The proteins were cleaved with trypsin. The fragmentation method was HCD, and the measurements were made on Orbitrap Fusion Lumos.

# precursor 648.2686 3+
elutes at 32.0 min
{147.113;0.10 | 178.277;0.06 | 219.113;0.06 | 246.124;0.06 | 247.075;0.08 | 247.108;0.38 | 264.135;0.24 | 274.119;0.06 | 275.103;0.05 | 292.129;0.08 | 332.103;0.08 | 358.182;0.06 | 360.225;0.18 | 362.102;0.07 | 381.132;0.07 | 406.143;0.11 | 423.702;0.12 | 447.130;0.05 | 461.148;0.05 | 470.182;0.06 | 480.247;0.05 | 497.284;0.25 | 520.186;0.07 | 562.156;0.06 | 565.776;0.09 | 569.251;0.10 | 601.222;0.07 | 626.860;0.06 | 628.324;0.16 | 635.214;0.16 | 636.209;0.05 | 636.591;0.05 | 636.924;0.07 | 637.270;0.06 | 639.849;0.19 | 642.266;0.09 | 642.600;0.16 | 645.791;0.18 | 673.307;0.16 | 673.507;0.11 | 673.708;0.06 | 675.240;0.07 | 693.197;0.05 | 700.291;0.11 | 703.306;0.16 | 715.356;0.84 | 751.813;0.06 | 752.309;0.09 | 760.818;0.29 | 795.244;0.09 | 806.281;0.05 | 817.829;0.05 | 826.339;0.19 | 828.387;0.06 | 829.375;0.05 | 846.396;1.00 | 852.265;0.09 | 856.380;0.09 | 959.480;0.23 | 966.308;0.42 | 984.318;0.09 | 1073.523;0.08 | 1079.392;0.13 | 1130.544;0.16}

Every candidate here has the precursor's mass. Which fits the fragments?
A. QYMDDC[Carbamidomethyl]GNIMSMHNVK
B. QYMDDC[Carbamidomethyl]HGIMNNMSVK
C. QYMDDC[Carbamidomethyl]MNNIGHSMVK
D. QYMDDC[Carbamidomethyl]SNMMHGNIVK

Choose A, QYMDDC[Carbamidomethyl]GNIMSMHNVK.

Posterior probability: 99%
Annotation: y1 = 147.113, internal MD = 247.075, a2 = 264.135, b2-H2O = 274.119, b2-NH3 = 275.103, b2 = 292.129, internal C[Carbamidomethyl]GN = 332.103, y6++ = 358.182, y3 = 360.225, internal MDD = 362.102, b3-NH3 = 406.143, y7++ = 423.702, internal DC[Carbamidomethyl]GN = 447.130, internal SMHN = 470.182, y8++ = 480.247, y4 = 497.284, b4-H2O = 520.186, y10++ = 565.776, y5 = 628.324, b5-H2O = 635.214, precursor-H2O+++ = 642.266, precursor-NH3+++ = 642.600, y11++ = 645.791, y12++ = 703.306, y6 = 715.356, y13-H2O++ = 751.813, y13-NH3++ = 752.309, y13++ = 760.818, b6-H2O = 795.244, y14-NH3++ = 817.829, y14++ = 826.339, y7-H2O = 828.387, y7-NH3 = 829.375, y7 = 846.396, b7-H2O = 852.265, y8 = 959.480, b8-H2O = 966.308, b8 = 984.318, y9 = 1073.523, b9-H2O = 1079.392, y10 = 1130.544